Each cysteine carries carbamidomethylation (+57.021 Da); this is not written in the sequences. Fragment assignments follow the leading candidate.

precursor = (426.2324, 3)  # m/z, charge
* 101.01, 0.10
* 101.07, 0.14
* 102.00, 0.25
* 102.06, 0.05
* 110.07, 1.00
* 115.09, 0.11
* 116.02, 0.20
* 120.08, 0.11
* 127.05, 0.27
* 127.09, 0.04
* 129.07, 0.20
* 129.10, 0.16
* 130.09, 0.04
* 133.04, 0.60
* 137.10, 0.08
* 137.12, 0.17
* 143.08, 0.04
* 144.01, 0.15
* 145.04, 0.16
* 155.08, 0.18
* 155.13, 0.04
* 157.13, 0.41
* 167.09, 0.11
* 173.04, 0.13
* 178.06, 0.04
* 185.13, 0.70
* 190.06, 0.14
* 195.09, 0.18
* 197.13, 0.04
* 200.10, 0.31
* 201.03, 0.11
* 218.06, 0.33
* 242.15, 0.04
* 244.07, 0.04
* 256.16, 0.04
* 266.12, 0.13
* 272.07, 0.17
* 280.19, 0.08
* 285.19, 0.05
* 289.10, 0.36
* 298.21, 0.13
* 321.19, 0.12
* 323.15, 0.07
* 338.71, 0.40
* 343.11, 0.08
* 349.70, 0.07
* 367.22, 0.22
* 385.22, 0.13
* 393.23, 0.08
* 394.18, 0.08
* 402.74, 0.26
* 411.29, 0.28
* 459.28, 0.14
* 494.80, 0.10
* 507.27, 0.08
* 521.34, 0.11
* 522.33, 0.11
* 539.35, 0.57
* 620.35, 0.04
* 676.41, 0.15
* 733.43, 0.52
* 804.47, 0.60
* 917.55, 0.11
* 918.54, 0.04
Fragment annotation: 101.07 (immonium Q); 110.07 (immonium H); 115.09 (internal AA-CO); 129.07 (internal GA); 133.04 (a1); 143.08 (internal AA); 167.09 (internal GH-CO); 185.13 (y1); 190.06 (a2); 195.09 (internal GH); 200.10 (internal GAA); 218.06 (b2); 242.15 (internal QL); 256.16 (internal AAL); 266.12 (internal HQ); 289.10 (b3); 298.21 (y2); 323.15 (internal GHQ); 338.71 (y5 2+); 367.22 (y6 2+); 394.18 (internal AGHQ); 402.74 (y7 2+); 411.29 (y3); 459.28 (y8 2+); 494.80 (y9 2+); 522.33 (y4-NH3); 539.35 (y4); 676.41 (y5); 733.43 (y6); 804.47 (y7); 917.55 (y8)
Top candidate: CGAALAGHQLIR(+10)
Match probability: 0.99
Lower-ranked matches: -
PTMs: a heavy SILAC label on R12 | Calculated monoisotopic mass: 1275.6745 Da | Bond coverage: 10 of 11 | Source protein: DNA-dependent protein kinase catalytic subunit (PRKDC, P78527) | Location: 25-36 | Protein's organism: Homo sapiens | Observed mass: 1275.675 Da

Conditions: The sample originates from Homo sapiens. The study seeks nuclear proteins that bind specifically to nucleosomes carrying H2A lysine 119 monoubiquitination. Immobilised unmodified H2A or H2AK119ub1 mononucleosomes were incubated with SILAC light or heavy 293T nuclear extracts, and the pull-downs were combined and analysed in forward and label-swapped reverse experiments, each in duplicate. Recorded for this sample: strain: HEK293T; material: nuclear extract pull-down; extract: mononucleosome pull-down, in-gel digest; bait: H2AK119ub1 mononucleosome and unmodified H2A mononucleosome mixed. Protease for the digest: trypsin. The instrument in this experiment was Q Exactive; ions were fragmented by HCD.